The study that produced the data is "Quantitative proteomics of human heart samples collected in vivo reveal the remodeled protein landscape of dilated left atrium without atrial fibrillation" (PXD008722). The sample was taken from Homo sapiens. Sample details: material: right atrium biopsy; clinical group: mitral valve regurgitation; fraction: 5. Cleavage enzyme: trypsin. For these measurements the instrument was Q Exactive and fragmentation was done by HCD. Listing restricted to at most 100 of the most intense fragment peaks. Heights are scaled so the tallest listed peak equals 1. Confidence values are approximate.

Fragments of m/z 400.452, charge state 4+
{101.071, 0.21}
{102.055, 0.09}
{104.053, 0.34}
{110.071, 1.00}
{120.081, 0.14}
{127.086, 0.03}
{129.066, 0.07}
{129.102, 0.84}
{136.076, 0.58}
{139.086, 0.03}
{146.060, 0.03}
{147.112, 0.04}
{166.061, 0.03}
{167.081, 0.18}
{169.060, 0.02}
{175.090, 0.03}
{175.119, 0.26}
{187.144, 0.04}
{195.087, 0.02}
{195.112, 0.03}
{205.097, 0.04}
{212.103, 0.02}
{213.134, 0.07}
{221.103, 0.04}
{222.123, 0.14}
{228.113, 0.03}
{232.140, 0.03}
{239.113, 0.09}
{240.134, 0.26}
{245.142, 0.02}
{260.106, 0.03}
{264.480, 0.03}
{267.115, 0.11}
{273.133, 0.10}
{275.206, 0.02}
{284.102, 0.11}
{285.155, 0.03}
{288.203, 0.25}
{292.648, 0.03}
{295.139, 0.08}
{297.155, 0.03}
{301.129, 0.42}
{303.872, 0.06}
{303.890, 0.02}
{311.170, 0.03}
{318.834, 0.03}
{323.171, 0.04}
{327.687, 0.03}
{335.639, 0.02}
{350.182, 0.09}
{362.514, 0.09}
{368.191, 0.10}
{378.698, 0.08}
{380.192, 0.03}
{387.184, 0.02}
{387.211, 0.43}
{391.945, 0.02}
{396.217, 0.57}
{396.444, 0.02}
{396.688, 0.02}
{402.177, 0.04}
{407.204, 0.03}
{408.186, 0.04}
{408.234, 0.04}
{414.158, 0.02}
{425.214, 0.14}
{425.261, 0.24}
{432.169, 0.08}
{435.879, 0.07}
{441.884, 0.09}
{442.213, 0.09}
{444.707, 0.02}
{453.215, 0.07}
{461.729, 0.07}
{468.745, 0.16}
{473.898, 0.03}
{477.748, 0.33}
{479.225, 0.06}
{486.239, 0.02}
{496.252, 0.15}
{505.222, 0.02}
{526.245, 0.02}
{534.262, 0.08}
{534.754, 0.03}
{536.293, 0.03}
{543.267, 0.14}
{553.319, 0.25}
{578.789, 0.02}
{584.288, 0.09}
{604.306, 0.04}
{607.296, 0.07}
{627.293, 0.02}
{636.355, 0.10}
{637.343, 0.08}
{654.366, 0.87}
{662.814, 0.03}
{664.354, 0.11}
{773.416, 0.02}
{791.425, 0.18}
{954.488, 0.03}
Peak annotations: 175.119 y1, 288.203 y2, 425.261 y3, 213.134 y3²⁺, 553.319 y4, 654.366 y5, 327.687 y5²⁺, 791.425 y6, 396.217 y6²⁺, 264.480 y6³⁺, 954.488 y7, 477.748 y7²⁺, 318.834 y7³⁺, 543.267 y8²⁺, 362.514 y8³⁺, 578.789 y9²⁺, 607.296 y10²⁺, 408.234 y3-NH3, 536.293 y4-NH3, 636.355 y5-H2O, 637.343 y5-NH3, 773.416 y6-H2O, 387.211 y6-H2O²⁺, 468.745 y7-H2O²⁺, 534.262 y8-H2O²⁺, 534.754 y8-NH3²⁺, 662.814 y11-NH3²⁺, 240.134 b2-H2O, 368.191 b3-H2O, 425.214 b4-H2O, 496.252 b5-H2O, 627.293 b6-H2O, 102.055 a1, 129.066 internal GA, 221.103 internal HT-H2O, 239.113 internal HT, 260.106 internal GAM, 273.133 internal YH-CO, 301.129 internal YH, 402.177 internal YHT, 432.169 internal MYH, 101.071 Q immonium, 104.053 M immonium, 110.071 H immonium, 136.076 Y immonium
Proposed sequence: EKQGAMYHTQHLR
Match confidence: almost certain
Elemental formula: C68H107N23O20S
Bonds covered: 10 of 12
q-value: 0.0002
From protein: Tensin-1 (TNS1, Q9HBL0)
Residues: 577-589
Neutral mass: 1597.779 Da
Order taken from the database: E1-Q3